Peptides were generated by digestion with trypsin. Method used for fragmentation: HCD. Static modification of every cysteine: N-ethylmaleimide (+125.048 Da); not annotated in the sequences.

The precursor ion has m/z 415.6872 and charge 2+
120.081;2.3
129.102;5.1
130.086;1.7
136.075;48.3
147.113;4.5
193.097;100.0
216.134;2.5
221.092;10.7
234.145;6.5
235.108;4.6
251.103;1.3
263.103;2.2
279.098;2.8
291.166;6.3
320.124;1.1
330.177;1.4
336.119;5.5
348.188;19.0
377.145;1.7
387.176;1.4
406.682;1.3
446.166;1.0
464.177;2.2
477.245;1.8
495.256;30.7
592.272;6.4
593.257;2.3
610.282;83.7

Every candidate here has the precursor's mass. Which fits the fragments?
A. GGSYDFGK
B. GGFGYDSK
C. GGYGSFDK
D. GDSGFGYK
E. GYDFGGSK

Candidate E, GYDFGGSK. Count of matched b and y ions: 2 for A, 3 for B, 2 for C, 3 for D and 9 for E.

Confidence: 0.99
Peak assignments: F immonium 120.081 | y1-H2O 129.102 | y1-NH3 130.086 | Y immonium 136.075 | y1 147.113 | a2 193.097 | y2-H2O 216.134 | b2 221.092 | y2 234.145 | int. DF-CO 235.108 | int. YD-CO 251.103 | int. DF 263.103 | int. YD 279.098 | y3 291.166 | int. DFG 320.124 | y4-H2O 330.177 | b3 336.119 | y4 348.188 | int. DFGG 377.145 | y7++ 387.176 | precursor-H2O++ 406.682 | y5-H2O 477.245 | y5 495.256 | y6-H2O 592.272 | y6-NH3 593.257 | y6 610.282